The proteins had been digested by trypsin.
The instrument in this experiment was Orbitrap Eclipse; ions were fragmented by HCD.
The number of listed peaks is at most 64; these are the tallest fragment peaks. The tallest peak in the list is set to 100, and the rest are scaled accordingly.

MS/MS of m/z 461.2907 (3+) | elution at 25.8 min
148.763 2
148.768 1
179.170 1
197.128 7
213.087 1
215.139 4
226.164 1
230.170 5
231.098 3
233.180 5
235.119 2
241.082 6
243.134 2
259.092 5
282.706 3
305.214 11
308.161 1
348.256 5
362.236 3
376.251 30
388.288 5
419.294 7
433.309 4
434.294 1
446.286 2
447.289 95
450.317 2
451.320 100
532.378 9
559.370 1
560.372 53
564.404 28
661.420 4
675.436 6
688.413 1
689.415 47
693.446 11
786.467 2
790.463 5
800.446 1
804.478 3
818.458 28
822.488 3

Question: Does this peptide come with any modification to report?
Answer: Yes, the following: a TMTpro tag on the N-terminus and a TMTpro tag on K7.

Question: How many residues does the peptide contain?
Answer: Residues: 7.

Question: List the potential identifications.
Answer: (tmtpro)-AAIEELK(tmtpro), 90%

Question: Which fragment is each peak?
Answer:
mz,ion
451.320,y1
447.289,b2
560.372,b3
689.415,b4
376.251,b1
818.458,b5
564.404,y2
693.446,y3
305.214,tag ion
532.378,a3
419.294,a2
241.082,int(EE-H2O)
675.436,y3-H2O
790.463,a5
259.092,int(EE)
348.256,a1
661.420,a4
215.139,int(IE-CO)
433.309,y1-H2O
822.488,y4
231.098,int(EE-CO)
282.706,y2^2
804.478,y4-H2O
243.134,int(IE)
434.294,y1-NH3
226.164,y1^2
800.446,b5-H2O

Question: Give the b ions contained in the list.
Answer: b1, b2, b3, b4 and b5.

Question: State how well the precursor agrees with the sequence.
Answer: By calculation the m/z is 461.2897, which means an error of +2.1 ppm.